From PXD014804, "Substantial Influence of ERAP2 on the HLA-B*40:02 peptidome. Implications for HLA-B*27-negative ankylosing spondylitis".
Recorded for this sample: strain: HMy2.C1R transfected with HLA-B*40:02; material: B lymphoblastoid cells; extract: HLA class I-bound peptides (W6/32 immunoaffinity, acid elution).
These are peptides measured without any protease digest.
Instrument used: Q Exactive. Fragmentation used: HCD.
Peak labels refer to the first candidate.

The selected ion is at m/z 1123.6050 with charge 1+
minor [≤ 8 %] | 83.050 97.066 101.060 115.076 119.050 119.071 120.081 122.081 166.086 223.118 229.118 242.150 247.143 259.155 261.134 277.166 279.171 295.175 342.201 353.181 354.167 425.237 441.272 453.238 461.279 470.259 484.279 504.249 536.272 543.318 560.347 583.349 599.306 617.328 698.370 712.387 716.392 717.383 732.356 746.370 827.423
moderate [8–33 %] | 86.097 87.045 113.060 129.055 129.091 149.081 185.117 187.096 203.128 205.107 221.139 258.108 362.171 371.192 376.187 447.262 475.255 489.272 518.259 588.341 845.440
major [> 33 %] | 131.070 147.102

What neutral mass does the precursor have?
1122.598 Da, i.e. (m/z − 1.00728) × 1.

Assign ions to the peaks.
86.097 [immonium L/I], 120.081 [immonium F], 166.086 [y1], 247.143 [b2], 279.171 [y2], 342.201 [internal DLI], 353.181 [internal IQE-H2O], 362.171 [b3], 371.192 [internal IQE], 376.187 [internal FDL], 447.262 [a4], 470.259 [internal DLIQ], 475.255 [b4], 484.279 [internal LIQE], 489.272 [internal FDLI], 518.259 [y4-H2O], 536.272 [y4], 560.347 [a5], 588.341 [b5], 716.392 [b6], 827.423 [b7-H2O], 845.440 [b7]

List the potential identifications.
VFDLIQELF (0.99)

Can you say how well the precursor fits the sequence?
m/z (calc) = 1123.6034; error = +1.4 ppm.

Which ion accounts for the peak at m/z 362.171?
m/z 362.171 is assigned as b3, that is, the first 3 residues (VFD), charge 1+.